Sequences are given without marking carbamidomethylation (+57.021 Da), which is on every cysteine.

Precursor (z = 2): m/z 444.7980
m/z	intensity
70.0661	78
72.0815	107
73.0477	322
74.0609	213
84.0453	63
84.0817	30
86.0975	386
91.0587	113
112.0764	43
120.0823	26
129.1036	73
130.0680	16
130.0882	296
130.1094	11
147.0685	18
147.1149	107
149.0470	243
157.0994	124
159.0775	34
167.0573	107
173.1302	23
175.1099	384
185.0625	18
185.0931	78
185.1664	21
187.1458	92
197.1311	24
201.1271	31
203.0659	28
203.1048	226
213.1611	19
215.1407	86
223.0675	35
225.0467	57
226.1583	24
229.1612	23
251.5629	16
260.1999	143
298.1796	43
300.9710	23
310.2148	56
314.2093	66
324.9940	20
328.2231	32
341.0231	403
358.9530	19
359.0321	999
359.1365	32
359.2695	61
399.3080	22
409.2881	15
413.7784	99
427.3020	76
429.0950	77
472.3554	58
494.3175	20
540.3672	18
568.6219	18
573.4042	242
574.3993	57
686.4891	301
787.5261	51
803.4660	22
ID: TTITLVLK (99%)
Modifications: none | Elemental formula: C41H77N9O12 | Mass error: +13.8 ppm | Peptide ends: one end was not made by the enzyme
Interpreted peaks:
immonium L/I	86.0975
a_2	175.1099
y_6	686.4891
y_1-NH3	130.0882
y_5	573.4042
b_2	203.1048
a_1	74.0609
y_2	260.1999
immonium V	72.0815
y_1	147.1149
int TI-CO	187.1458
int TI	215.1407
b_2-H2O	185.0931
y_1-H2O	129.1036
int TLV	314.2093
y_3	359.2695
y_4	472.3554
b_3-H2O	298.1796
immonium K-NH3	84.0817
int TI-H2O	197.1311
int LV-CO	185.1664
int LV	213.1611

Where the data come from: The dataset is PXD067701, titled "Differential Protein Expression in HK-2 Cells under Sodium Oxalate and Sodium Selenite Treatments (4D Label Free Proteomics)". Sample species: Homo sapiens. Digestion: trypsin. Run on Q Exactive, fragmented with HCD.